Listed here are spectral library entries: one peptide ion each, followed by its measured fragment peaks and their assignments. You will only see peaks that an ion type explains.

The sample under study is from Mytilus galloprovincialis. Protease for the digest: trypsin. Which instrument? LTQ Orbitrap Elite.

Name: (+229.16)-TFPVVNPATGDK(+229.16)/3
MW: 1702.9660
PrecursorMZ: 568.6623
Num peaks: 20
120.081 17 imm F
141.102 6 int(PA-28)
169.097 8 int(PA)
212.103 5 int(NP)
230.170 52 intact tag
331.217 17 b1
376.276 36 y1
450.290 9 a2
478.286 98 b2
548.324 31 y3
575.339 19 b3
646.414 29 a4
649.370 41 y4
674.407 100 b4
702.398 13 y5-18
720.406 17 y5
773.474 29 b5
799.451 16 y6-18
817.457 24 y6
887.517 31 b6
Match probability: 99%

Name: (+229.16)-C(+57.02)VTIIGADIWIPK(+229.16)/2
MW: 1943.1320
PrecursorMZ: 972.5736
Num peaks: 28
159.091 18 imm W
201.124 3 int(VT)
230.169 46 intact tag
244.093 3 int(GAD)
357.175 7 int(IGAD)
362.205 13 a1
376.275 15 y1
390.199 23 b1
461.273 10 a2
473.327 100 y2
489.269 14 b2
562.321 5 a3
572.303 7 b3-18
586.412 12 y3
590.316 52 b3
675.403 9 a4
685.391 9 b4-18
703.400 47 b4
772.490 4 y4
788.487 2 a5
816.482 28 b5
873.504 15 b6
944.541 6 b7
1059.568 92 b8
1172.654 31 b9
1330.730 5 a10
1358.722 7 b10
1453.805 3 b11-18
Match probability: 99%